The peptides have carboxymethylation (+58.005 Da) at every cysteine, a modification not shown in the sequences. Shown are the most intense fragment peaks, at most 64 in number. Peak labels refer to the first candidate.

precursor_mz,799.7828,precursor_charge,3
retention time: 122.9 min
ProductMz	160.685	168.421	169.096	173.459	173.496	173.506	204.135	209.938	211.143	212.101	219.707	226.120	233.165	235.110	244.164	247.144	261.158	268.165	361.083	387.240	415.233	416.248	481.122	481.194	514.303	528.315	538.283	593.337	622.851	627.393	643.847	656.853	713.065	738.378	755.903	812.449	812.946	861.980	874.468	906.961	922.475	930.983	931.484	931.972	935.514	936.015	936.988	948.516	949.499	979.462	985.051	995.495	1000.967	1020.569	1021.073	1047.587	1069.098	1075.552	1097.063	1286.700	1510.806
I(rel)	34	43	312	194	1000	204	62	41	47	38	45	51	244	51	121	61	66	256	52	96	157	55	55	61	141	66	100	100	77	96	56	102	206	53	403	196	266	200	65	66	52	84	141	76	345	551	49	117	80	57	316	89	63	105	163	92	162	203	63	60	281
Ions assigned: 204.135 -> y2 | 593.337 -> y5 | 1047.587 -> y9 | 656.853 -> y11++ | 1510.806 -> y13 | 755.903 -> y13++ | 812.449 -> y14++ | 861.980 -> y15++ | 935.514 -> y16++ | 985.051 -> y17++ | 1020.569 -> y18++ | 1069.098 -> y19++ | 713.065 -> y19+++ | 261.158 -> b2 | 528.315 -> b5 | 233.165 -> a2 | 268.165 -> int PAV | 415.233 -> int FPAV | 514.303 -> int PAVFV | 812.946 -> y14++ isotope | 936.015 -> y16++ isotope | 1021.073 -> y18++ isotope
Peptide call: LFPAVFVLPTHQNVIQFELGK
P(correct): 0.95
PTMs: none; Formula: C116H177N27O28; Share of listed intensity explained: 52%; Cleavages seen: 11 of 20; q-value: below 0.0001; Observed mass: 2396.327 Da; Order not fixed by the main ion series: L1-F2, P9-T10, H11-Q12, N13-Q16, F17-L19, G20-K21

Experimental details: Sample origin: Sus scrofa. For digestion, trypsin was used. The mass spectrometer was Orbitrap Fusion.